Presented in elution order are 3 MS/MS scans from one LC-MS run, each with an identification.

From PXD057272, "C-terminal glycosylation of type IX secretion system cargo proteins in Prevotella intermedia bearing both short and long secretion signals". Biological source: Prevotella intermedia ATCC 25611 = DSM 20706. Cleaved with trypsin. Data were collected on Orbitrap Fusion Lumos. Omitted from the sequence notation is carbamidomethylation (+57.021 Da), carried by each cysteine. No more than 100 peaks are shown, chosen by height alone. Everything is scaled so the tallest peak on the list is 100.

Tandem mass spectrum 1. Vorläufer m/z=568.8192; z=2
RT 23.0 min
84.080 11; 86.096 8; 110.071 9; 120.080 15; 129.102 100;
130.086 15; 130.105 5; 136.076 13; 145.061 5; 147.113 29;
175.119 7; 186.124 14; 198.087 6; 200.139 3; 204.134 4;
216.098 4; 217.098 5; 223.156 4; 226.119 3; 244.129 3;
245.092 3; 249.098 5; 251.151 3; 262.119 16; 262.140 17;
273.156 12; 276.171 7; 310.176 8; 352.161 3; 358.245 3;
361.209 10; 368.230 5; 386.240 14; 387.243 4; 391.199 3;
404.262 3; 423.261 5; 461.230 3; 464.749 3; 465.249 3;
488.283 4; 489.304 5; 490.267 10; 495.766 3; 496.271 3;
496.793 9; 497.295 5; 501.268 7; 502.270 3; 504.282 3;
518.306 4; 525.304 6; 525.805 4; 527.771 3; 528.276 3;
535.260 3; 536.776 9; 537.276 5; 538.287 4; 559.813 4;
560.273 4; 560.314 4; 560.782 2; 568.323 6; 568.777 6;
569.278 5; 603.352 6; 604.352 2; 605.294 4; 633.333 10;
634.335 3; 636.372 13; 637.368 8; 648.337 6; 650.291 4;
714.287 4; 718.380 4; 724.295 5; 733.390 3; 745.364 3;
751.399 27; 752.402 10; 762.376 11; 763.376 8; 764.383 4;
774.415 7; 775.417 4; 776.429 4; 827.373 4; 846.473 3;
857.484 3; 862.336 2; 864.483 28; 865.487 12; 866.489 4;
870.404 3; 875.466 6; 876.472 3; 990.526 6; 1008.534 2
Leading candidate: SGKIDFKVDK (confidence 99%)
Chemical formula: C51H85N13O16 | Source protein: Large ribosomal subunit protein uL1 (rplA, A0A0H5B650)
Labelled peaks: 147.113 [y1], 262.140 [y2], 361.209 [y3], 489.304 [y4], 636.372 [y5], 751.399 [y6], 864.483 [y7], 496.793 [y8^2], 525.304 [y9^2], 145.061 [b2], 273.156 [b3], 386.240 [b4], 501.268 [b5], 648.337 [b6], 776.429 [b7], 990.526 [b9], 495.766 [b9^2], 129.102 [y1-H2O], 130.086 [y1-NH3], 244.129 [y2-H2O], 310.176 [y5-NH3^2], 733.390 [y6-H2O], 846.473 [y7-H2O], 488.283 [y8-NH3^2], 368.230 [b4-H2O], 857.484 [b8-H2O], 358.245 [a4], 559.813 [prec-H2O^2], 186.124 [int GK], 276.171 [int FK], 391.199 [int DFK], 490.267 [int DFKV], 504.282 [int KIDF], 84.080 [imm. K-NH3], 86.096 [imm. L/I], 120.080 [imm. F], 130.105 [y1-H2O isotope], 387.243 [b4 isotope], 496.271 [b9^2 isotope], 497.295 [y8^2 isotope], 502.270 [b5 isotope], 525.805 [y9^2 isotope], 560.314 [prec-H2O^2 isotope], 752.402 [y6 isotope], 865.487 [y7 isotope], 866.489 [y7 2nd isotope]
Likely also present: GSAM(ox)HVDLYK (2+), giving 216.098 [b3], 423.261 [y3], 538.287 [y4], 714.287 [b7], 774.415 [y6], 827.373 [b8]

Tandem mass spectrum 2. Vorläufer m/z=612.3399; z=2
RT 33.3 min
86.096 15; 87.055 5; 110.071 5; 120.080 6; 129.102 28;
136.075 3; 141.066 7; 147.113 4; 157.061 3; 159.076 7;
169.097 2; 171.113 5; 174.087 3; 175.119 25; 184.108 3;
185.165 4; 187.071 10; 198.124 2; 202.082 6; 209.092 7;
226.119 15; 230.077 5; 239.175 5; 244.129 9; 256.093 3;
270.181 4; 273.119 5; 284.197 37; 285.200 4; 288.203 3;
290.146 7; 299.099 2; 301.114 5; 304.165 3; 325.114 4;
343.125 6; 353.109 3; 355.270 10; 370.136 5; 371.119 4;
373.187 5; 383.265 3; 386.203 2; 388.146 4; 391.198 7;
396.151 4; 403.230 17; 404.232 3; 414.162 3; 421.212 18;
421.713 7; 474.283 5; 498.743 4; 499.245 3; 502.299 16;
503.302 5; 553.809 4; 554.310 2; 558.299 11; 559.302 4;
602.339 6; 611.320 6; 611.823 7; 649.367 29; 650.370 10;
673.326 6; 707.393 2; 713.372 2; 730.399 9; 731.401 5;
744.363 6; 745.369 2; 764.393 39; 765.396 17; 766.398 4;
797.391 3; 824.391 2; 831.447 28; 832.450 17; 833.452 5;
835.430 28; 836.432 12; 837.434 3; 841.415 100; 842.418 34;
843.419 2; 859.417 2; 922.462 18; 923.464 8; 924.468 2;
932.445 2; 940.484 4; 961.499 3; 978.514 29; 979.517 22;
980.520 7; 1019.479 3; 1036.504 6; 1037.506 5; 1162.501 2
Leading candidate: LGLVPADANTPR (confidence 99%)
Chemical formula: C53H90N16O17 | Source protein: Endonuclease III (nth, A0A2M8TLX4)
Labelled peaks: 175.119 [y1], 558.299 [y5], 673.326 [y6], 744.363 [y7], 841.415 [y8], 421.212 [y8^2], 940.484 [y9], 171.113 [b2], 284.197 [b3], 383.265 [b4], 824.391 [y8-NH3], 355.270 [a4], 270.181 [int GLV], 86.096 [imm. L/I], 87.055 [imm. N], 285.200 [b3 isotope], 421.713 [y8^2 isotope], 559.302 [y5 isotope], 745.369 [y7 isotope], 842.418 [y8 isotope], 843.419 [y8 2nd isotope]
Likely also present: ADNSADFVIDR (2+), giving 187.071 [b2], 290.146 [y2], 301.114 [b3], 388.146 [b4], 403.230 [y3], 502.299 [y4], 649.367 [y5], 764.393 [y6], 835.430 [y7], 922.462 [y8], 1036.504 [y9]

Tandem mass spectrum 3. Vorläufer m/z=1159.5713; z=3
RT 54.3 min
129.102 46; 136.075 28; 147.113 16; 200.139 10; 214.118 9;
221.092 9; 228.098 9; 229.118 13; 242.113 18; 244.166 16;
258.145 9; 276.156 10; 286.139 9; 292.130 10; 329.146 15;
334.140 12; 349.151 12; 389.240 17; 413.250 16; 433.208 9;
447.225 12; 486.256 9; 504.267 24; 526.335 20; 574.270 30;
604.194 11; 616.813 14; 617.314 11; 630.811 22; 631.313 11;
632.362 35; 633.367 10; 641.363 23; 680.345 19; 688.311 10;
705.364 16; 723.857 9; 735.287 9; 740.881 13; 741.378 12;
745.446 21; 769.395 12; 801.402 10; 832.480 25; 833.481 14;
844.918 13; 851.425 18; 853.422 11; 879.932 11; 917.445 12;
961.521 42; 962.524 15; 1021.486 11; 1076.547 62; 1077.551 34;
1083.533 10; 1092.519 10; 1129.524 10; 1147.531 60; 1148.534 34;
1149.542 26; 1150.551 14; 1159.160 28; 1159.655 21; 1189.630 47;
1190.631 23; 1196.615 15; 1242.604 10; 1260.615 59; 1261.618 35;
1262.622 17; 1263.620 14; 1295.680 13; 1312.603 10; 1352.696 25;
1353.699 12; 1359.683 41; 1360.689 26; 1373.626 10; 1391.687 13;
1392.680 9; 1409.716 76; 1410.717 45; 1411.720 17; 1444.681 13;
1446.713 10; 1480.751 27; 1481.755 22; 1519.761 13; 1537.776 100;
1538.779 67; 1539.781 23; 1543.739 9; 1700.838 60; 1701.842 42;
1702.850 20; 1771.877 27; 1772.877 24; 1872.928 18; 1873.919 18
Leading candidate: AKGGVLDM(ox)ETEIVSSATAYGAGYIDESLKDLEK (confidence 99%)
Chemical formula: C150H242N36O56S | Source protein: Formate acetyltransferase (pflB, A0A2M8M393)
Labelled peaks: 147.113 [y1], 276.156 [y2], 389.240 [y3], 504.267 [y4], 632.362 [y5], 745.446 [y6], 832.480 [y7], 961.521 [y8], 1076.547 [y9], 1189.630 [y10], 1352.696 [y11], 1409.716 [y12], 705.364 [y12^2], 1480.751 [y13], 740.881 [y13^2], 1537.776 [y14], 769.395 [y14^2], 1700.838 [y15], 1771.877 [y16], 1872.928 [y17], 200.139 [b2], 413.250 [b5], 526.335 [b6], 641.363 [b7], 917.445 [b9], 1147.531 [b11], 574.270 [b11^2], 1260.615 [b12], 630.811 [b12^2], 1359.683 [b13], 680.345 [b13^2], 1446.713 [b14], 723.857 [b14^2], 853.422 [b17^2], 129.102 [y1-H2O], 258.145 [y2-H2O], 486.256 [y4-H2O], 1519.761 [y14-H2O], 1083.533 [b11-CH4SO], 1129.524 [b11-H2O], 1196.615 [b12-CH4SO], 1242.604 [b12-H2O], 1295.680 [b13-CH4SO], 879.932 [b18-H2O^2], 214.118 [int GGV], 221.092 [int YG], 229.118 [int LD], 292.130 [int AYG], 349.151 [int YGAG], 136.075 [imm. Y], 631.313 [b12^2 isotope], 633.367 [y5 isotope], 741.378 [y13^2 isotope], 833.481 [y7 isotope], 962.524 [y8 isotope], 1077.551 [y9 isotope], 1148.534 [b11 isotope], 1149.542 [b11 2nd isotope], 1150.551 [b11 3rd isotope], 1190.631 [y10 isotope], 1261.618 [b12 isotope], 1262.622 [b12 2nd isotope], 1263.620 [b12 3rd isotope], 1353.699 [y11 isotope], 1360.689 [b13 isotope], 1410.717 [y12 isotope], 1411.720 [y12 2nd isotope], 1481.755 [y13 isotope], 1538.779 [y14 isotope], 1539.781 [y14 2nd isotope], 1701.842 [y15 isotope], 1702.850 [y15 2nd isotope], 1772.877 [y16 isotope], 1873.919 [y17 isotope]